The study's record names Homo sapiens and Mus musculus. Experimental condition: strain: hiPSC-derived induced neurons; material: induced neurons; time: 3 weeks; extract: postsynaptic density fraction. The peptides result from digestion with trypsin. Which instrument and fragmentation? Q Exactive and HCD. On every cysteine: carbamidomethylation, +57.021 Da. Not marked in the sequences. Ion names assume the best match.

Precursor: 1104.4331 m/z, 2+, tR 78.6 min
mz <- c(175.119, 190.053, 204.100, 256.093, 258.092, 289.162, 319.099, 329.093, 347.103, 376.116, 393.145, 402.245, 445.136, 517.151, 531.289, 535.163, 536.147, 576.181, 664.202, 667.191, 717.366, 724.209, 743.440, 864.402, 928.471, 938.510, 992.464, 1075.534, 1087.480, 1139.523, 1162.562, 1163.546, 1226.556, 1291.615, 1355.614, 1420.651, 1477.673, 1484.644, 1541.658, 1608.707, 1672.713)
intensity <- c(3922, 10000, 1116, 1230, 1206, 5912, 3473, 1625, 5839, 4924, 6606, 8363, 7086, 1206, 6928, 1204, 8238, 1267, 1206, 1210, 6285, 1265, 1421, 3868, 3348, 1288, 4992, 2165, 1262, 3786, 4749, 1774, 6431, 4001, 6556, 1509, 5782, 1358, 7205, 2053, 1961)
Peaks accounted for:
- 175.119: y1+
- 190.053: b1+
- 289.162: y2+
- 319.099: b2+
- 329.093: internal EGC-H2O
- 347.103: internal EGC
- 376.116: b3+
- 402.245: y3+
- 531.289: y4+
- 536.147: b4+
- 667.191: b5+
- 717.366: y5+
- 724.209: b6+
- 864.402: y6+
- 992.464: y7+
- 1075.534: y8-CH4SO+
- 1139.523: y8+
- 1162.562: y9-CH4SO+
- 1226.556: y9+
- 1355.614: y10+
- 1420.651: y11-CH4SO+
- 1477.673: y12-CH4SO+
- 1484.644: y11+
- 1541.658: y12+
- 1608.707: y13-CH4SO+
- 1672.713: y13+
Peptide: (ac)-M(ox)EGCMGEESFQM(ox)WELNR
Confidence in the match: 99%
Monoisotopic mass: 2206.8428 Da
Error: +4.0 ppm
Explained intensity: 77%
Bond coverage: 16 of 16
Measured neutral mass: 2206.852 Da
Order taken from the database: none